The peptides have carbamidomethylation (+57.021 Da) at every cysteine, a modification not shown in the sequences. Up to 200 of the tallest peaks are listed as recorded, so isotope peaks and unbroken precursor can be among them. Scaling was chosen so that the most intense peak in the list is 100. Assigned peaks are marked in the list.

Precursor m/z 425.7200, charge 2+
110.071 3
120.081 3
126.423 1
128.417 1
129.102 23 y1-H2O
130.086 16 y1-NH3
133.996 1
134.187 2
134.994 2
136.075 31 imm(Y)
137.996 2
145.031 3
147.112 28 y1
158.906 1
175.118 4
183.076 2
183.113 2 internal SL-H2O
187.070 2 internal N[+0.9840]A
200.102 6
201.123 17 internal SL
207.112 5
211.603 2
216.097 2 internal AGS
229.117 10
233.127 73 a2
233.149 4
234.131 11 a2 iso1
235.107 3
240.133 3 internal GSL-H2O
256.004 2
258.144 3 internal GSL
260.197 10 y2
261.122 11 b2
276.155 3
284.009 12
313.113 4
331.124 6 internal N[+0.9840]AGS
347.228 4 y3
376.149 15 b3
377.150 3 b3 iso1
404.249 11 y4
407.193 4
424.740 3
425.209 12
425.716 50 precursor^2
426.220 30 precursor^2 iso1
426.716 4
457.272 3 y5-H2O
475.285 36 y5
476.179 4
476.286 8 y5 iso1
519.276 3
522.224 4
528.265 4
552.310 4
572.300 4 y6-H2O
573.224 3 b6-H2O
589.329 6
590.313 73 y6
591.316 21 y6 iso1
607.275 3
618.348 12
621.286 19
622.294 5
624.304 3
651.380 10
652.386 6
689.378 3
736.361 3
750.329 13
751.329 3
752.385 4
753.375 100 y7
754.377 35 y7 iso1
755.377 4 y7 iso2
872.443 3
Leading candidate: PYN[+0.9840]AGSLK
Confidence: near certain
Also possible: none
Modifications: deamidation on N3
Molecular formula: C38H59N9O13
Theoretical neutral mass: 849.4232 Da
Explained intensity: 75%
Organism: Homo sapiens
Neutral mass: 849.425 Da
Order not shown by the fragments: none

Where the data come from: Sample origin: Homo sapiens. Fragmented by HCD.